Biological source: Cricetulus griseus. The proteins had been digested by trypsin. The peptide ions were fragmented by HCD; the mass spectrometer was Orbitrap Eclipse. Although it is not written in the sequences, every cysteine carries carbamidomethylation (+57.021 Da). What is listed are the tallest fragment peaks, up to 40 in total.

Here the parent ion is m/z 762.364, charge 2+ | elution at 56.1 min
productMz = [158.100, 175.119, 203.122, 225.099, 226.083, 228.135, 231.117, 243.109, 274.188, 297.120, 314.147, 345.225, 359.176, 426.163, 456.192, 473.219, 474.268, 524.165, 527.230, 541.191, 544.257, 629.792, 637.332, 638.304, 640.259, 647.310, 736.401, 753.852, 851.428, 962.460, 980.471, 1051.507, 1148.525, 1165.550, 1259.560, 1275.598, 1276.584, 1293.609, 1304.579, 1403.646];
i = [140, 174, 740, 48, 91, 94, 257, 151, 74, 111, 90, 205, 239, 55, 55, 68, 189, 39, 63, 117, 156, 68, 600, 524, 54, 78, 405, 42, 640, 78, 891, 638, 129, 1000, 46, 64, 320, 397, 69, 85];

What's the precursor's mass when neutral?
First m/z − 1.00728, then × 2: 1522.713 Da.

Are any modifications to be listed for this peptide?
No.

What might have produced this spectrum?
1) MVQNAEDVYEAVR 0.99

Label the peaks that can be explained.
1165.550 → y10
980.471 → y8
203.122 → a2
851.428 → y7
1051.507 → y9
637.332 → y5
638.304 → y11-H2O++
736.401 → y6
1293.609 → y11
1276.584 → y11-NH3
231.117 → b2
359.176 → b3
345.225 → y3
474.268 → y4
175.119 → y1
544.257 → b5
243.109 → internal-QN
1148.525 → y10-NH3
228.135 → internal-VQ
314.147 → internal-QNA
962.460 → y8-H2O
647.310 → y11++
274.188 → y2
473.219 → b4
1275.598 → y11-H2O
527.230 → b5-NH3
456.192 → b4-NH3
753.852 → parent-NH3++

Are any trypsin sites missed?
None were missed.

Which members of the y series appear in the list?
y1, y2, y3, y4, y5, y6, y7, y8, y9, y10 and y11.

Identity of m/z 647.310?
m/z 647.310 represents y11++, namely the last 11 residues (QNAEDVYEAVR), charge 2+.